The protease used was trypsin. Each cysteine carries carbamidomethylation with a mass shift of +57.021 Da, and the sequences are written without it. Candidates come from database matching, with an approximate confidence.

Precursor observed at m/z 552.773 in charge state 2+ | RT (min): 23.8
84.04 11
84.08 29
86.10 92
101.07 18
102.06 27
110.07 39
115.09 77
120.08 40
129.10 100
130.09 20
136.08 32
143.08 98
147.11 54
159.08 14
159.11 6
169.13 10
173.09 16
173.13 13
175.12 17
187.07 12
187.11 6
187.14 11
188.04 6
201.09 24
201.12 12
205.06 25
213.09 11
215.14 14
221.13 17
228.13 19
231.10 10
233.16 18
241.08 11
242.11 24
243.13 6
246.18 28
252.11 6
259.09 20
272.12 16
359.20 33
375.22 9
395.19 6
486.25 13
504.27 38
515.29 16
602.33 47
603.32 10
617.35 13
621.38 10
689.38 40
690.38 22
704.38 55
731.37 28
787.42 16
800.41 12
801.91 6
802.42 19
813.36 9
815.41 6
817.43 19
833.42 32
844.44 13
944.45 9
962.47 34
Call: AAEESIEEVK (very high)
Modifications: none
Formula: C46H77N11O20
Share of listed intensity explained: 49%
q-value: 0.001
Residues whose order the peaks leave open: none
Identified fragments: y1-H2O 129.10, b2 143.08, imm(L/I) 86.10, a2 115.09, y6 704.38, y1 147.11, y4 504.27, y8 962.47, y7 833.42, imm(K-NH3) 84.08, y2 246.18, imm(E) 102.06, y1-NH3 130.09, b3 272.12, y5 617.35, imm(E-H2O) 84.04, y8-H2O 944.45, y3 375.22, y7-H2O 815.41
Likely co-fragmented peptide: ASTLESGVPSR (2+, m/z 552.29): b2 159.08, y1 175.12, y3 359.20, y5 515.29, y6 602.33, y7 731.37